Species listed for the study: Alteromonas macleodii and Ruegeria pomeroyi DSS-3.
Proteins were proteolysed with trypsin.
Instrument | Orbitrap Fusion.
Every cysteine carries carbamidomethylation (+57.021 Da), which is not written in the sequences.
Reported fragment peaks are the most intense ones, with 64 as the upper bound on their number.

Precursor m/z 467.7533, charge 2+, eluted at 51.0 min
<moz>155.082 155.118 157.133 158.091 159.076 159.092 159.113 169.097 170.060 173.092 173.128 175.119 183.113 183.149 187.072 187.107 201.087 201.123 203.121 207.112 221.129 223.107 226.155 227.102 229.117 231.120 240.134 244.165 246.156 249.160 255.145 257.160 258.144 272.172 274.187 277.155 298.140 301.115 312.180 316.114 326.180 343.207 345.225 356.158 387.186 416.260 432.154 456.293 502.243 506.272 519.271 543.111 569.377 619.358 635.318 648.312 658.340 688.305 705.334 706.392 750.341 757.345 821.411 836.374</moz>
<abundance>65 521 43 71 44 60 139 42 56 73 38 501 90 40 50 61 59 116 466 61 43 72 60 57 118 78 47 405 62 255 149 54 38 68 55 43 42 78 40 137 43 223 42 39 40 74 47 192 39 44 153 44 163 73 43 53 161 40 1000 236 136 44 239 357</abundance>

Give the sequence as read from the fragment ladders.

The neutral mass is 933.492 Da for the 2+ precursor at m/z 467.7533.

y series | from C-terminus | start H2O + H+ (19.018):
y1 175.119: +156.101 = R
y2 272.172: +97.053 = P
y3 343.207: +71.035 = A
y4 456.293: +113.086 = L/I
y5 619.358: +163.065 = Y
y6 706.392: +87.034 = S
y7 821.411: +115.019 = D
What is left from the last y ion to MH+: 113.09 = L/I

Result: IDSYIAPR, 933.492 Da (calculated). Caveat: nothing in these steps tells L from I.

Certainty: secure, 99%
Peak assignments: 175.119 -> y1+ | 821.411 -> y7+ | 706.392 -> y6+ | 343.207 -> y3+ | 456.293 -> y4+ | 255.145 -> y2-NH3+ | 229.117 -> b2+ | 201.123 -> a2+ | 619.358 -> y5+ | 158.091 -> y1-NH3+ | 272.172 -> y2+ | 326.180 -> y3-NH3+ | 298.140 -> b3-H2O+
Apparently also in the isolation window: VMGENMVR (2+, m/z 468.23): 274.187 -> y2+ | 519.271 -> y4+ | 648.312 -> y5+ | 705.334 -> y6+ | 836.374 -> y7+